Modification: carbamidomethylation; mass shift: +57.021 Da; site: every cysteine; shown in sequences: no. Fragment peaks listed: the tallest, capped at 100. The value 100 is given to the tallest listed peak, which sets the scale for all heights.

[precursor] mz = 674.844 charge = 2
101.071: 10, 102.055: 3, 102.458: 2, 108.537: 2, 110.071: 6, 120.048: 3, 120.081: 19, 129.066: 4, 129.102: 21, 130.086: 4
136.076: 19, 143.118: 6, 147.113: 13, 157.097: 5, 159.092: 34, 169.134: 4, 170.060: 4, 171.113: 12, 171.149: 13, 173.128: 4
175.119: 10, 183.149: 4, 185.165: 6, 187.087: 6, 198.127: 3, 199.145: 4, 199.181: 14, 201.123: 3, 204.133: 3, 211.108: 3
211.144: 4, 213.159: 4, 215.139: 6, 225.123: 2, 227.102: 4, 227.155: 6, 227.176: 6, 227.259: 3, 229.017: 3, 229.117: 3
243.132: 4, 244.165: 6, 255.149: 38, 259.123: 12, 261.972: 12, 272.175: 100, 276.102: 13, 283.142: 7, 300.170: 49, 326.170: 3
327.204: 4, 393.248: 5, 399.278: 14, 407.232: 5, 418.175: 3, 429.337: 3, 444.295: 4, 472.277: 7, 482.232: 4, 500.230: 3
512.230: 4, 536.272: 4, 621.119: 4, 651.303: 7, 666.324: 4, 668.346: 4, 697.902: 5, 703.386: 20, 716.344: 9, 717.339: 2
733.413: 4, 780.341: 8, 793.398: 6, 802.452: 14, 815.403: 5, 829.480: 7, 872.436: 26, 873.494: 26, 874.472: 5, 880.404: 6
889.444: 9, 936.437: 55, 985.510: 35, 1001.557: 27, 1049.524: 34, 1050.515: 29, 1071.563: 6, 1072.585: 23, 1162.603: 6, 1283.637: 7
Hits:
  WLIGVEDEM[Oxidation]LK (prob. 0.99)
Modified residues: oxidation on M9; Chemical formula: C61H97N13O19S; Calculated mass: 1347.6744 Da; Matched intensity: 40%; Bond coverage: 8 of 10; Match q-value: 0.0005; Organism: Drosophila melanogaster; Neutral mass: 1347.673 Da; Stretches of unproven order: G4-V5, M9-L10
Fragment matches: 272.175 a2; 936.437 y8; 300.170 b2; 1049.524 y9; 159.092 W immonium; 872.436 y8-CH4SO; 129.102 y1-H2O; 147.113 y1; 716.344 y6-CH4SO; 780.341 y6; 651.303 y5; 472.277 y4-CH4SO; 1162.603 y10; 407.232 y3; 666.324 prec-NH3^2+; 536.272 y4; 130.086 y1-NH3; 102.055 E immonium

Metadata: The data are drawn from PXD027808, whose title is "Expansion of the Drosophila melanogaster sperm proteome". Material from Drosophila melanogaster was analysed. Conditions of this sample: strain: w1118; material: sperm from seminal vesicles; time: 7 days old; medium: cornmeal medium. Digestion enzyme: trypsin. Source instrument: Q Exactive.